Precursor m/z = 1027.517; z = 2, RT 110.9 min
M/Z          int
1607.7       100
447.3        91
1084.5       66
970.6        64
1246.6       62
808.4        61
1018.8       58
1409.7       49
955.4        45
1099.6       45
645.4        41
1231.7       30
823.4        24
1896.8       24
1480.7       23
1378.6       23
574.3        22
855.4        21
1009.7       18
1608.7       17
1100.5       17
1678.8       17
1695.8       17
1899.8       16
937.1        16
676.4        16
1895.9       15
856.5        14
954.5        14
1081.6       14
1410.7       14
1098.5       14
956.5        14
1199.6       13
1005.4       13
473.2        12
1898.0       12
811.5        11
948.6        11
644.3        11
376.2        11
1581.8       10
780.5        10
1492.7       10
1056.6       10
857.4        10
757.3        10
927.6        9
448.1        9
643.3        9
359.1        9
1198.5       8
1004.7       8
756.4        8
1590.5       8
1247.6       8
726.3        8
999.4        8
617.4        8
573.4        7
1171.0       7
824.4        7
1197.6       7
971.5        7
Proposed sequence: [+229.1629]-ENTAYFEFFNDAK[+229.1629] (confidence 99%)
Mods: a TMT 6/10/11-plex tag on the N-terminus and a TMT 6/10/11-plex tag on K13
Explained intensity: 75%
Bonds covered: 12 of 12
Source protein: Dystonin (DST, Q03001)
Residues: 803-815
Protein's organism: Homo sapiens
Stretches of unproven order: none
Peak identities: [(376.2, "y1"), (447.3, "y2"), (676.4, "y4"), (823.4, "y5"), (970.6, "y6"), (1099.6, "y7"), (1246.6, "y8"), (1409.7, "y9"), (1480.7, "y10"), (1581.8, "y11"), (1695.8, "y12"), (359.1, "b1"), (473.2, "b2"), (574.3, "b3"), (645.4, "b4"), (808.4, "b5"), (955.4, "b6"), (1084.5, "b7"), (1231.7, "b8"), (1378.6, "b9"), (1492.7, "b10"), (1607.7, "b11"), (1678.8, "b12"), (1081.6, "y7-H2O"), (617.4, "a4"), (780.5, "a5"), (1056.6, "a7"), (1018.8, "p-H2O²⁺"), (824.4, "y5 13C"), (956.5, "b6 13C"), (971.5, "y6 13C"), (1100.5, "y7 13C"), (1247.6, "y8 13C"), (1410.7, "y9 13C"), (1608.7, "b11 13C")]

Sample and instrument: In terms of species, the sample is from Homo sapiens. Sample details: fraction: 5. The sample was digested using trypsin. Mass spectrometer Orbitrap Fusion Lumos, fragmentation CID. MS2 resolution: low (0.5 m/z tolerance).